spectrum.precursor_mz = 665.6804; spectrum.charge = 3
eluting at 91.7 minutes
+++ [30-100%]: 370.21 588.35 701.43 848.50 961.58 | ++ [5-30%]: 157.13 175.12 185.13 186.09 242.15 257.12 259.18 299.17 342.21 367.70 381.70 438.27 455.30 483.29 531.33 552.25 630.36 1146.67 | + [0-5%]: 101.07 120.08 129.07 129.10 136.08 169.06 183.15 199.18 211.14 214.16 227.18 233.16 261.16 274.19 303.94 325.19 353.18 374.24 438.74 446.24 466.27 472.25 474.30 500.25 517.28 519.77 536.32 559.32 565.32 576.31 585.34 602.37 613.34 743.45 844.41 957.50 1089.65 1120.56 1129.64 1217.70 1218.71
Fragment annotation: 844.41 [y(6)] | 957.50 [y(7)] | 1120.56 [y(8)] | 552.25 [b(4)] | 381.70 [b(6)++] | 519.77 [b(8)++] | 576.31 [b(9)++] | 129.10 [y(1)-H2O] | 136.08 [immonium Y]
Top hit: REEHPLLYLYYEELK
Confidence: strong
Competing matches: -
PTMs: none
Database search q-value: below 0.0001
Residues whose order the peaks leave open: R1-H4, P5-L6, Y10-K15
Probable second peptide in the scan: LAGQIFLGGSIVR (2+), giving 175.12 [y(1)] | 185.13 [b(2)] | 242.15 [b(3)] | 274.19 [y(2)] | 370.21 [b(4)] | 474.30 [y(4)] | 483.29 [b(5)] | 531.33 [y(5)] | 588.35 [y(6)] | 630.36 [b(6)] | 701.43 [y(7)] | 743.45 [b(7)] | 848.50 [y(8)] | 961.58 [y(9)] | 1089.65 [y(10)] | 1146.67 [y(11)] | 1217.70 [y(12)]

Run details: Sample species: Mus musculus. Protease used: trypsin. The fragmentation method was HCD, and the measurements were made on Q Exactive HF-X.